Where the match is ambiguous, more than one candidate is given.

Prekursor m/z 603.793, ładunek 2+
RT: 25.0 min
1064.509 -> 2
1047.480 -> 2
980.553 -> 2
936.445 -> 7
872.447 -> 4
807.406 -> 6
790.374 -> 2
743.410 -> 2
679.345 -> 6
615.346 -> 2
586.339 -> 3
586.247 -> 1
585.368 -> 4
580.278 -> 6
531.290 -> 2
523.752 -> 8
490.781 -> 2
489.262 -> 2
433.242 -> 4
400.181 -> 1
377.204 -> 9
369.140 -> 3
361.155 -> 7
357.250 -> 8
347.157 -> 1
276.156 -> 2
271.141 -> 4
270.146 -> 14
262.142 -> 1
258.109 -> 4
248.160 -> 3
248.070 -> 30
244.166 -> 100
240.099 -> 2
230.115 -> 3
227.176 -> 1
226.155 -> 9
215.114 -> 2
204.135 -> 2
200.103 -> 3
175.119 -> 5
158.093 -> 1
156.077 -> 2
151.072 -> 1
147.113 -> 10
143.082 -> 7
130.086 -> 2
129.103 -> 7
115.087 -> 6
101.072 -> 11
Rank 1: AAQEQVM[Oxidation]NATK
Reliability: 99%
Formula: C48H83N15O19S
Intensity explained: 34%
From protein: DnaJ homolog subfamily C member 2 (DNAJC2, A0A8V0Y6K2)
Taxon: Gallus gallus
Observed mass: 1205.571 Da
Interpreted peaks: 101.07 imm Q; 115.09 a2+; 129.10 y1-H2O+; 130.09 y1-NH3+; 143.08 b2+; 147.11 y1+; 248.16 y2+; 271.14 b3+; 361.16 VM[Oxidation]N internal; 400.18 b4+; 433.24 y4+; 523.75 y9-H2O++; 580.28 y5+; 615.35 y6-CH4SO+; 679.35 y6+; 743.41 y7-CH4SO+; 790.37 y7-NH3+; 807.41 y7+; 872.45 y8-CH4SO+; 936.45 y8+; 1047.48 y9-NH3+; 1064.51 y9+

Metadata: Digest: trypsin. The spectra come from Q Exactive, and fragmentation was by HCD.